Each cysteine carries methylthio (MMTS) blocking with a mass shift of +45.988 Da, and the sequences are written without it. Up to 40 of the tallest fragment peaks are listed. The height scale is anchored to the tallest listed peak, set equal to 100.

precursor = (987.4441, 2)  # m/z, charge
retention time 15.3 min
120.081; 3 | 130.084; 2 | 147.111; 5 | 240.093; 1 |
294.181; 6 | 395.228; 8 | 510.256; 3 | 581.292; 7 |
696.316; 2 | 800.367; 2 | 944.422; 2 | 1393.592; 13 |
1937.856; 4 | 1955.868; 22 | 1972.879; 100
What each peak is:
y1+ +K	147.11
y2+ +F	294.18
y3+ +T	395.23
y4+ +D	510.26
y5+ +A	581.29
y6+ +D	696.32
b12+	1393.59
y1-NH3+	130.08
b6-H2O+	800.37
b8-H2O+	944.42
imm(F)	120.08
Best match: EQQREFGSSQTDADTFK
Match confidence: 0.90
PTMs: none; Elemental formula: C82H124N24O33; Monoisotopic mass: 1972.8763 Da; Intensity explained: 30%; Cleavages seen: 6 of 16; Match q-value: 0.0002; Precursor neutral mass: 1972.874 Da; Residues whose order the peaks leave open: E1-T11

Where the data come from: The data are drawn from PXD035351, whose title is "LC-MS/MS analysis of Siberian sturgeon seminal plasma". Organism of origin: Acipenser baerii. Experimental condition: material: seminal plasma; treatment: LH-RH injection. For digestion, trypsin was used. The measurements were made on Orbitrap Exploris 480.